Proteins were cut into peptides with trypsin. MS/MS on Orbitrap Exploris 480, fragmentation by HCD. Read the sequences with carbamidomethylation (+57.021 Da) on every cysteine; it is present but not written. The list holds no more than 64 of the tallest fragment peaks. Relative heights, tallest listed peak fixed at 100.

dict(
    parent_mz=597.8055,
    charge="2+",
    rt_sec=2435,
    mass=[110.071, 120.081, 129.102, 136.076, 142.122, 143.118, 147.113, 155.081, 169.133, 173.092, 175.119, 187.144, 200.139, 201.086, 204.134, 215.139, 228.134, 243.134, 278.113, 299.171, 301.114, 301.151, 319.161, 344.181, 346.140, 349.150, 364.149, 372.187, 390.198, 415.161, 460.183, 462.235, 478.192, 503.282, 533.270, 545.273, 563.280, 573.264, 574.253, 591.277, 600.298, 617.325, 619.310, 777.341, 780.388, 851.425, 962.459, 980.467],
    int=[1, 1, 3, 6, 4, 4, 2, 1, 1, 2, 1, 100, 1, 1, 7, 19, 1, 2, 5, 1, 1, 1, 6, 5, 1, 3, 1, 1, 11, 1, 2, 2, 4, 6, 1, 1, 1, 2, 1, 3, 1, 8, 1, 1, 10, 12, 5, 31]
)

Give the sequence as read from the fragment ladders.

The precursor sits at m/z 597.8055 with charge 2+, so the neutral mass is 1193.596 Da.

For the y series, read from the C-terminus and start from water plus a proton (19.018):
y1 147.113: +128.095 = K
y2 204.134: +57.021 = G
y3 319.161: +115.027 = D
y4 390.198: +71.037 = A
y5 503.282: +113.084 = L/I
y6 617.325: +114.043 = N
y7 780.388: +163.063 = Y
y8 851.425: +71.037 = A
y9 980.467: +129.042 = E
Subtracting the last y ion from MH+: 214.14 = a gap that may be L/I + T (this step gives no order)

The b series is read from the N-terminus and starts from a proton (1.007):
b2 215.139: +214.132 = a gap that may be L/I + T (this step gives no order)
b3 344.181: +129.042 = E

Result: [gap 214.132]EAYNLADGK, incomplete where a mass is shown. Mass does not tell L from I, so L stands for either.

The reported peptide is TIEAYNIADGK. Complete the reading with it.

TI accounts for the 214.132 gap (calc. 214.132).
The peptide's calculated mass is 1193.593 Da.

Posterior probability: 99%
Explained peaks:
m/z 129.102: y1-H2O
m/z 136.076: Y immonium
m/z 147.113: y1
m/z 173.092: internal-EA-CO
m/z 187.144: a2
m/z 200.139: internal-NI-CO
m/z 201.086: internal-EA
m/z 204.134: y2
m/z 215.139: b2
m/z 228.134: internal-NI
m/z 243.134: internal-IE
m/z 278.113: internal-YN
m/z 299.171: internal-NIA
m/z 301.151: y3-H2O
m/z 319.161: y3
m/z 344.181: b3
m/z 346.140: internal-EAY-H2O
m/z 349.150: internal-AYN
m/z 364.149: internal-EAY
m/z 372.187: y4-H2O
m/z 390.198: y4
m/z 462.235: internal-AYNI
m/z 478.192: internal-EAYN
m/z 503.282: y5
m/z 600.298: y6-NH3
m/z 617.325: y6
m/z 780.388: y7
m/z 851.425: y8
m/z 962.459: y9-H2O
m/z 980.467: y9